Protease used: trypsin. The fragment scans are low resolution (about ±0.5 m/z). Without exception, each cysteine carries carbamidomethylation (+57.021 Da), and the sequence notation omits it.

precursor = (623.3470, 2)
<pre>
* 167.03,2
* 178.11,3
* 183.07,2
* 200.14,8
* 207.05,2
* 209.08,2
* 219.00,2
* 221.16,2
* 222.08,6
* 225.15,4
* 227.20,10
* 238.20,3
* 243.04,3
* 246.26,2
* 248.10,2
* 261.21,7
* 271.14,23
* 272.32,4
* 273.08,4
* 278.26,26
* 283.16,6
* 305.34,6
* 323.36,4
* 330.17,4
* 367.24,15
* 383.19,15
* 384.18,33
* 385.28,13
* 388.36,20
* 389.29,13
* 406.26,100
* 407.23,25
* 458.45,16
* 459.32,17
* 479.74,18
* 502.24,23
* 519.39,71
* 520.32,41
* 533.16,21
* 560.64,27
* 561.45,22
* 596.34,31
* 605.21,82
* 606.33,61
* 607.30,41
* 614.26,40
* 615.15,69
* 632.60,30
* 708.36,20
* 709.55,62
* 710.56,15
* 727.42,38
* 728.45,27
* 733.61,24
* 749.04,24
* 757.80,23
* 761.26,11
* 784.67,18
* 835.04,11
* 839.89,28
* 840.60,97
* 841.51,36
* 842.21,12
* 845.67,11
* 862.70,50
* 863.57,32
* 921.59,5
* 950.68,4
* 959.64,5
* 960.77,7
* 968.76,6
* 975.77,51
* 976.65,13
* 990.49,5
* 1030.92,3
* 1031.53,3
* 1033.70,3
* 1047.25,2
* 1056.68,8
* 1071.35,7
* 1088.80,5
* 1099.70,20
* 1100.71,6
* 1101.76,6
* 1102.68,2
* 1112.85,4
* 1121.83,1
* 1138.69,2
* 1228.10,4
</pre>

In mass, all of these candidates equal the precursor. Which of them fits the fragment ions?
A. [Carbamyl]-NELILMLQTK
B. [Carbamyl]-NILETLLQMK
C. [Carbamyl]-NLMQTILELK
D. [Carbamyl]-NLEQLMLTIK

Option B: [Carbamyl]-NILETLLQMK. How many b and y ions does each candidate match? 7 for A, 16 for B, 7 for C and 5 for D.

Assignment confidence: 90%
Peak annotations: 261.21 is y2-NH3 | 271.14 is b2 | 278.26 is y2 | 367.24 is b3-NH3 or y6++ | 384.18 is b3 | 388.36 is y3-H2O | 406.26 is y3 | 407.23 is y3 M+1 | 502.24 is y4-NH3 | 519.39 is y4 | 596.34 is b5-H2O | 632.60 is y5 | 709.55 is b6-H2O | 727.42 is b6 | 733.61 is y6 | 840.60 is b7 | 841.51 is b7 M+1 | 862.70 is y7 | 863.57 is y7 M+1 | 950.68 is b8-H2O | 968.76 is b8 | 975.77 is y8 | 976.65 is y8 M+1 | 1088.80 is y9 | 1099.70 is b9 | 1100.71 is b9 M+1